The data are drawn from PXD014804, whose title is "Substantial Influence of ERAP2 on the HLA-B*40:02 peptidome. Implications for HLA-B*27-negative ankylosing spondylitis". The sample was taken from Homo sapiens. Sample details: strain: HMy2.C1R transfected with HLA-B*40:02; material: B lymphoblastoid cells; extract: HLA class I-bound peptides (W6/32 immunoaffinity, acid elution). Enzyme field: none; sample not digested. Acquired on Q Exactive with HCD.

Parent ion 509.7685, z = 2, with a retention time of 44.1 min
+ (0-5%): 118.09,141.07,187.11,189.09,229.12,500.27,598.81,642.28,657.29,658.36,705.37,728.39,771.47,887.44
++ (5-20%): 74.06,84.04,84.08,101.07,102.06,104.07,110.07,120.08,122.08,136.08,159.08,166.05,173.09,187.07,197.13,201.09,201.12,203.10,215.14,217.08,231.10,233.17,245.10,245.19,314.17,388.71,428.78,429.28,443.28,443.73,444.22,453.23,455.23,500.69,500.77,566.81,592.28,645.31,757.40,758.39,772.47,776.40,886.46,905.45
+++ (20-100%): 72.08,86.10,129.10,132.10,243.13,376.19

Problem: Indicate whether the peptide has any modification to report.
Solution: No, none to report.

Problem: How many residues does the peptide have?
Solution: 9 residues long.

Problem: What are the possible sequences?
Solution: IEALHGHEL
Confidence in the match: firm, 99%

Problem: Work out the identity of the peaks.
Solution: 84.04 [E-H2O immonium], 86.10 [L/I immonium], 102.06 [E immonium], 110.07 [H immonium], 132.10 [y1], 173.09 [internal-EA-CO], 201.09 [internal-EA], 215.14 [a2], 243.13 [b2], 314.17 [b3], 388.71 [y7^2+], 444.22 [b8^2+], 453.23 [y8^2+], 455.23 [y4], 500.77 [prec-H2O^2+], 592.28 [y5], 705.37 [y6], 758.39 [b7], 776.40 [y7], 887.44 [b8], 905.45 [y8]

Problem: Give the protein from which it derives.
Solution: RNA-binding protein 14 (RBM14, Q96PK6), residues 52 to 60.

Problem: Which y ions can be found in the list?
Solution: y1, y4, y5, y6, y7 and y8.

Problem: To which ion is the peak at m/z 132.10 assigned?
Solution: m/z 132.10 is labelled y1, which refers to the last residue (L), charge 1+.

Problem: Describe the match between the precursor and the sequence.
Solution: Taking 509.7694 as the calculated m/z, the error equals -1.9 ppm.